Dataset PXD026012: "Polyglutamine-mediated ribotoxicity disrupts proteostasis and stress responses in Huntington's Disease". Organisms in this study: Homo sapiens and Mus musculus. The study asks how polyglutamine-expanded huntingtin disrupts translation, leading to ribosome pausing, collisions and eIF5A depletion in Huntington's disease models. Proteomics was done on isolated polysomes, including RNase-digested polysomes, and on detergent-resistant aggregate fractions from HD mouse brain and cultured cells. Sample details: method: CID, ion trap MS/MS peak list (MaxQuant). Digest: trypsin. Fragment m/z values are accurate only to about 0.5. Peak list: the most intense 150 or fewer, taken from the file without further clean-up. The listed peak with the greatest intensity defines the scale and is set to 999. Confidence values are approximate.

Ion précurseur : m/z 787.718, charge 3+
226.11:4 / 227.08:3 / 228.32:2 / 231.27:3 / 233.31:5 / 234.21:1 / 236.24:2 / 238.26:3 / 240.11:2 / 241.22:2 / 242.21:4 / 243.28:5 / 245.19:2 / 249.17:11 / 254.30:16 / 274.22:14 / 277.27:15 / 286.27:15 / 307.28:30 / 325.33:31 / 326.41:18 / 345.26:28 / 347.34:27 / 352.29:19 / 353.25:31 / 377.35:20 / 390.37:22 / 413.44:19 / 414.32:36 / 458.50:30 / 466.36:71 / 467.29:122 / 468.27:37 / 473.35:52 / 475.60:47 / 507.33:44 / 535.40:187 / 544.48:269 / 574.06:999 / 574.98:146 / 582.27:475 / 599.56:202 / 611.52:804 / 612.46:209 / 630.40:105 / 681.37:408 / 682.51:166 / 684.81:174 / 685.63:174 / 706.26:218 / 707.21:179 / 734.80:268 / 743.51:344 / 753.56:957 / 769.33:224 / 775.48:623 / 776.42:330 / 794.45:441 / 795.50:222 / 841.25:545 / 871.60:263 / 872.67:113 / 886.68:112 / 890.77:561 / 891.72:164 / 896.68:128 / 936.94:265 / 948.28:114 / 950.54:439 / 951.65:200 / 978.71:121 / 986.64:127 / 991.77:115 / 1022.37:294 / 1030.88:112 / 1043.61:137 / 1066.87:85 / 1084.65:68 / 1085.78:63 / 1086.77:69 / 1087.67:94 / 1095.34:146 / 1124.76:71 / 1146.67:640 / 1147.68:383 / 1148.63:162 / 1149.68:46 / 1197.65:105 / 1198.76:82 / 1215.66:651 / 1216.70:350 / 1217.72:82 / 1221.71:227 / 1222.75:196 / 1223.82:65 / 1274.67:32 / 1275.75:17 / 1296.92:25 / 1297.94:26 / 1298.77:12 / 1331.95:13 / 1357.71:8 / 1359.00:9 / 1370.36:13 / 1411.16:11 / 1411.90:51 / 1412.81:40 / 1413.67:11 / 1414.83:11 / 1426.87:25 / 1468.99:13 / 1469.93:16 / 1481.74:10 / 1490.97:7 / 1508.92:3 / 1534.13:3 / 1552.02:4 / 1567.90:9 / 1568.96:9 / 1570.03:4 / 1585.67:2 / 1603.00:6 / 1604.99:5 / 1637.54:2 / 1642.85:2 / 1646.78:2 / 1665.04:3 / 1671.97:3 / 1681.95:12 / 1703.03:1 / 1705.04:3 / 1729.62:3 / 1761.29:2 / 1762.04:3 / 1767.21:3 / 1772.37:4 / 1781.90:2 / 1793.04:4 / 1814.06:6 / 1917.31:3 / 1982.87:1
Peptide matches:
- [Carbamyl]-ELKESLQDTQPVGVLVDC[Carbamidomethyl]C[Carbamidomethyl]K (fair, 80%)
- another sequence or form (speculative, 20%)
Neutral mass: 2360.132 Da
Fragment matches: 574.06 is y10^2+, 1215.66 is b10, 1146.67 is y10, 775.48 is b14-H2O^2+, 890.77 is b16^2+, 841.25 is b15^2+, 582.27 is y4, 794.45 is y6, 950.54 is y8, 681.37 is y5, 1147.68 is y10 isotope, 1216.70 is b10 isotope, 743.51 is b6, 544.48 is b9^2+, 734.80 is b13^2+, 871.60 is b7, 795.50 is y6 isotope, 706.26 is b12^2+, 599.56 is b10-H2O^2+, 951.65 is y8 isotope, 682.51 is y5 isotope, 1095.34 is y19^2+, 986.64 is b8, 467.29 is y3, 948.28 is b17^2+, 872.67 is b7 isotope, 630.40 is b5, 1197.65 is b10-H2O, 1087.67 is b9, 1198.76 is b10-H2O isotope, 1411.90 is b12, 1412.81 is b12 isotope, 468.27 is y3 isotope, 414.32 is b3, 1274.67 is y11, 307.28 is y2, 1275.75 is y11 isotope, 1568.96 is b14 isotope, 1567.90 is b14